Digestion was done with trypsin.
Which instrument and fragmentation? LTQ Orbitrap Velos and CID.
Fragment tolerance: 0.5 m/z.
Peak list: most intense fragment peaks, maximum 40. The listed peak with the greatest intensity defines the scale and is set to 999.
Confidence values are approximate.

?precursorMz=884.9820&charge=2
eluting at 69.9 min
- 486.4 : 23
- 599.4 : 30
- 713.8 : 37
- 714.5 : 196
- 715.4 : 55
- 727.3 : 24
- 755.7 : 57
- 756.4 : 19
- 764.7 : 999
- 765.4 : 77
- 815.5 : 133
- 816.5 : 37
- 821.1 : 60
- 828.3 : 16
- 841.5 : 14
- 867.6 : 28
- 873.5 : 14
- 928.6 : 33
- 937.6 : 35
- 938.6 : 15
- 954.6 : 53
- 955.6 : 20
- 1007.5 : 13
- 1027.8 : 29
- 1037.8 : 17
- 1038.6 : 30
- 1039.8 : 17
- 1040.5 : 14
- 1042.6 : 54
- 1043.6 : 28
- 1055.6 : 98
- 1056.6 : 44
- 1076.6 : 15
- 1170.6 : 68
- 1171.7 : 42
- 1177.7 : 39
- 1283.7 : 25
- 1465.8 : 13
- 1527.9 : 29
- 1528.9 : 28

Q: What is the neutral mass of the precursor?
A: Mass (neutral) 1767.949 Da, computed as (m/z − 1.00728) × 2.

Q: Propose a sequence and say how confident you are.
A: {"GAIPFIQNLTPEAIER": "99%"}

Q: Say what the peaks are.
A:
714.5,y6
815.5,y7
928.6,y8
1042.6,y9
1170.6,y10
1283.7,y11
1527.9,y13
764.7,y13++
821.1,y14++
486.4,b5
599.4,b6
841.5,b8
954.6,b9
1055.6,b10
1465.8,b14
937.6,b9-NH3
1038.6,b10-NH3
715.4,y6 isotope
816.5,y7 isotope
938.6,b9-NH3 isotope
955.6,b9 isotope
1043.6,y9 isotope
1056.6,b10 isotope
1171.7,y10 isotope
1528.9,y13 isotope

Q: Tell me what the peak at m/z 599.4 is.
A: m/z 599.4: b6, the first 6 residues (GAIPFI), charge 1+.

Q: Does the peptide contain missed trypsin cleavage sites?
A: None were missed.